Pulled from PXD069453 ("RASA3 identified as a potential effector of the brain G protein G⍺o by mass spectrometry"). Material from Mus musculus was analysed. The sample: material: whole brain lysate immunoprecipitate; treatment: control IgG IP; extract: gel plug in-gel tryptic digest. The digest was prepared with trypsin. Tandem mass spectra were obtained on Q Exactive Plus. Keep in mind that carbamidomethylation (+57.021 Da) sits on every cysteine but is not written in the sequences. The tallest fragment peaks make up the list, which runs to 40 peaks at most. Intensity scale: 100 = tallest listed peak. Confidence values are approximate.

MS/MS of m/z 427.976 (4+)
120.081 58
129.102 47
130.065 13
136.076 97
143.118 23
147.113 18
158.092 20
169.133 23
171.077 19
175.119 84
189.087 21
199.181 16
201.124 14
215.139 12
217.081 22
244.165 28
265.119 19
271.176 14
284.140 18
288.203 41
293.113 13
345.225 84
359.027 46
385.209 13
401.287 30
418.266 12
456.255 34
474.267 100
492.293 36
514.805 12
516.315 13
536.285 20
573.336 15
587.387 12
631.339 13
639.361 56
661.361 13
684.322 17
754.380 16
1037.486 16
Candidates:
* LKEDHPWMVVEGIR 90%
Modifications: none
Chemical formula: C77H121N21O21S
Calculated mass: 1707.8767 Da
Intensity explained: 36%
Backbone bonds with an ion: 6 of 13
Organism: Mus musculus
Residues whose order the peaks leave open: L1-M8
Fragment annotation: y1-NH3+ = 158.09; y1+ = 175.12; y2-NH3+ = 271.18; y2+ = 288.20; y3+ = 345.23; int VVEG = 385.21; y4-H2O+ = 456.26; y4+ = 474.27; y5+ = 573.34; b8+ = 1037.49